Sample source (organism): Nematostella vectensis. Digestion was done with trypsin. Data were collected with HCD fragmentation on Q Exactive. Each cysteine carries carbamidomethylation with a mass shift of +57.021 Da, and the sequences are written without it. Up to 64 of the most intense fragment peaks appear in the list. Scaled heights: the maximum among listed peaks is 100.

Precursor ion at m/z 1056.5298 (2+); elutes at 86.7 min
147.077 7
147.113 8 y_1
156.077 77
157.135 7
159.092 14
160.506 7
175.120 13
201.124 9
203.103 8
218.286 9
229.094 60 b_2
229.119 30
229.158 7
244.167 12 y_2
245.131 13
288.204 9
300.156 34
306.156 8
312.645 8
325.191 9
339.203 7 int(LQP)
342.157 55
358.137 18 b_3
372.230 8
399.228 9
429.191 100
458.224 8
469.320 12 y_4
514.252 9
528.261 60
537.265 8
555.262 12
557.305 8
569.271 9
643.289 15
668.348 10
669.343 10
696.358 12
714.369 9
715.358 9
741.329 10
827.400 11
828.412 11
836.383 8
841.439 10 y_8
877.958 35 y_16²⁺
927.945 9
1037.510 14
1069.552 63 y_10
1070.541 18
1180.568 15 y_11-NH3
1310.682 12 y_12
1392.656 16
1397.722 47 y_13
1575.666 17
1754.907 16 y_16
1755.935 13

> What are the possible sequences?
NNEPFISLQPMGGEEPKPK [confident, 99%]

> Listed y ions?
y1, y2, y4, y8, y10, y12, y13 and y16.

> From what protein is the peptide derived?
Neurexin-4 (NEMVEDRAFT_v1g240263, A7RRW5), residues 1154 to 1172.

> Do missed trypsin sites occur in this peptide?
The peptide contains none.

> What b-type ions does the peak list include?
b2 and b3.